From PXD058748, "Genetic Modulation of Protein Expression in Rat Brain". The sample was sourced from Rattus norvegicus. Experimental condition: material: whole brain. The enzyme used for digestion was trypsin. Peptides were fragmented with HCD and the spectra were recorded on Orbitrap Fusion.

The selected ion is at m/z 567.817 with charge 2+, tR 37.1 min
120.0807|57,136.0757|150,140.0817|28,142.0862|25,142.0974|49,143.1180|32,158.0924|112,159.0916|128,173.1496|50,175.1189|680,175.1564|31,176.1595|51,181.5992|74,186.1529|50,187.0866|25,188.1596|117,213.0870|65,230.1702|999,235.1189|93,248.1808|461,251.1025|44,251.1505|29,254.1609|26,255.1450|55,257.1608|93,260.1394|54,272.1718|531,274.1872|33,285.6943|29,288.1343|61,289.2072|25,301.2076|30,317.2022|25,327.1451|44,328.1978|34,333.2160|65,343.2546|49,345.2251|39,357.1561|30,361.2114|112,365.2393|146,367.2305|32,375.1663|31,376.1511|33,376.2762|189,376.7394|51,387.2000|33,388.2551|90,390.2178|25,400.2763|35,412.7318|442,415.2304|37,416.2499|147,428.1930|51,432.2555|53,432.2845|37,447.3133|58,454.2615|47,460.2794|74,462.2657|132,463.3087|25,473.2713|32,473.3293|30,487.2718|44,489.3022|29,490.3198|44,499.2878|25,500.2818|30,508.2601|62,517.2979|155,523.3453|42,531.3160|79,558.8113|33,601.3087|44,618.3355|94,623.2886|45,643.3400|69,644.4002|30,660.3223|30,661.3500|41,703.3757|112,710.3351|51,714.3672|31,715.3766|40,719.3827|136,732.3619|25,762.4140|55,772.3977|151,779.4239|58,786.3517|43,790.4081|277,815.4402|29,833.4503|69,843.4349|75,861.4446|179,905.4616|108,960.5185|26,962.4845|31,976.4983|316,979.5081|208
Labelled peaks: [(158.0924, "y1-NH3"), (159.0916, "imm(W)"), (175.1189, "y1"), (230.1702, "intact tag"), (257.1608, "y2-NH3"), (274.1872, "y2"), (328.1978, "y3-NH3"), (345.2251, "y3"), (357.1561, "TWS-H2O internal"), (375.1663, "TWS internal"), (388.2551, "a1"), (415.2304, "y4-NH3"), (416.2499, "b1"), (432.2555, "y4"), (489.3022, "a2"), (499.2878, "b2-H2O"), (517.2979, "b2"), (558.8113, "precursor-H2O²⁺"), (601.3087, "y5-NH3"), (618.3355, "y5"), (703.3757, "b3"), (719.3827, "y6"), (762.4140, "a4"), (772.3977, "b4-H2O"), (790.4081, "b4"), (833.4503, "a5"), (843.4349, "b5-H2O"), (861.4446, "b5"), (960.5185, "b6")]
Shortlist: {"(+229.16)-WTWSAVR": "almost certain, 99%"}
Mods: a TMT 6/10/11-plex tag on the N-terminus
Formula: C51[13C]4H80N13[15N]O12
Calculated mass: 1133.6185 Da
Protein: Transforming, acidic coiled-coil containing protein 1 (Tacc1, A0ABK0LGK2)
Organism: Rattus norvegicus
Residues whose order the peaks leave open: none